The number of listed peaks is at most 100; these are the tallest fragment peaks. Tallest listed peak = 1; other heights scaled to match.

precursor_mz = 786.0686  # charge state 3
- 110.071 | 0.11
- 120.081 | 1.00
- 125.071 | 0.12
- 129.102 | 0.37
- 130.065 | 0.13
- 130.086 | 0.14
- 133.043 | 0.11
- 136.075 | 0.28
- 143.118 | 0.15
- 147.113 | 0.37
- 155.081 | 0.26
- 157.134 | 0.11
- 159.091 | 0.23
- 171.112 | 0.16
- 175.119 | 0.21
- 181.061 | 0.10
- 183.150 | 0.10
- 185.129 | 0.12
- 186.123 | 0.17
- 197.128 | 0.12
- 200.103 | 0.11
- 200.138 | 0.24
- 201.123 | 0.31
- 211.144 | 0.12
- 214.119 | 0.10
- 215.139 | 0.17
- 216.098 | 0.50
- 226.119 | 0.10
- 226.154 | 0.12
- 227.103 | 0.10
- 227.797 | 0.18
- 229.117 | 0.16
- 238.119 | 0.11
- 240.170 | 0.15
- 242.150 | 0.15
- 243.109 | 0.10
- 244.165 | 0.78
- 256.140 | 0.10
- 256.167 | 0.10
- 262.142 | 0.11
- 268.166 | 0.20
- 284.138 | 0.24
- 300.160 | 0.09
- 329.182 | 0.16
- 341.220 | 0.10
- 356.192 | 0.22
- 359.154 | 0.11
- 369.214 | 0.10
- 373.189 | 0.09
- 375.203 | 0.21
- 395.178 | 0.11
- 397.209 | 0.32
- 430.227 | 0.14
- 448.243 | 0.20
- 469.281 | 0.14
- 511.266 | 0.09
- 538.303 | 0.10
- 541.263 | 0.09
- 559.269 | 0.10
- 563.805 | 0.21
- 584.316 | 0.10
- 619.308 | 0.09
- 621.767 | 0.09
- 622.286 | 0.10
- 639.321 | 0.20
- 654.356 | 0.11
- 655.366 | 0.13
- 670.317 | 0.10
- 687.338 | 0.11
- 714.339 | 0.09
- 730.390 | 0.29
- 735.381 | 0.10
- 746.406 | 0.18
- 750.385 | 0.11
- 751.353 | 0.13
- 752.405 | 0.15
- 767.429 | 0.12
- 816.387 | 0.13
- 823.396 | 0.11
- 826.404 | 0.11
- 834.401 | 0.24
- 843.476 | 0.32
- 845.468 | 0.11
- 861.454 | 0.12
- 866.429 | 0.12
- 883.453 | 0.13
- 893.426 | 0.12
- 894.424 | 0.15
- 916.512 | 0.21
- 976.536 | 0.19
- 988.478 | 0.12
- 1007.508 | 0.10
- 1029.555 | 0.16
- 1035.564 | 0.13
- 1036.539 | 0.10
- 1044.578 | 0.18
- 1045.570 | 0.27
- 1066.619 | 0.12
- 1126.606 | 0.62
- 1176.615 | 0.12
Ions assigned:
- imm F, 120.081
- y1-H2O+, 129.102
- y1-NH3+, 130.086
- y1+, 147.113
- imm W, 159.091
- b2+, 216.098
- y2-H2O+, 226.154
- y2+, 244.165
- int. PGI, 268.166
- y5-NH3++, 300.160
- b3+, 329.182
- int. LNQ, 356.192
- int. TEQ, 359.154
- int. QFP, 373.189
- y3+, 375.203
- int. PGIE, 397.209
- b4+, 430.227
- int. PWLN, 511.266
- b5-H2O+, 541.263
- b5+, 559.269
- y9++, 563.805
- int. PWLNQ, 639.321
- b6-NH3+, 670.317
- b6+, 687.338
- y6+, 730.390
- int. PWLNQI, 752.405
- b7-H2O+, 816.387
- b7+, 834.401
- y7+, 843.476
- b9+, 988.478
- y8+, 1029.555
- y9+, 1126.606
Match: SQLTEQFPGIEPWLNQIMPK
How sure: 99%
Competing matches: -
PTMs: none
Theoretical neutral mass: 2355.1933 Da
Precursor mass error: -4.0 ppm
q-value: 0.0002
From protein: Malignant T-cell-amplified sequence 2 (Mcts2, Q9CQ21)
Precursor neutral mass: 2355.184 Da
Order taken from the database: S1-Q2, P8-G9, I10-E11, N15-I17

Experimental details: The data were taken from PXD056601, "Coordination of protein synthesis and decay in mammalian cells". Taxon: Mus musculus. The peptides result from digestion with trypsin. The measurements used Orbitrap Exploris 480 as the mass spectrometer and HCD for fragmentation.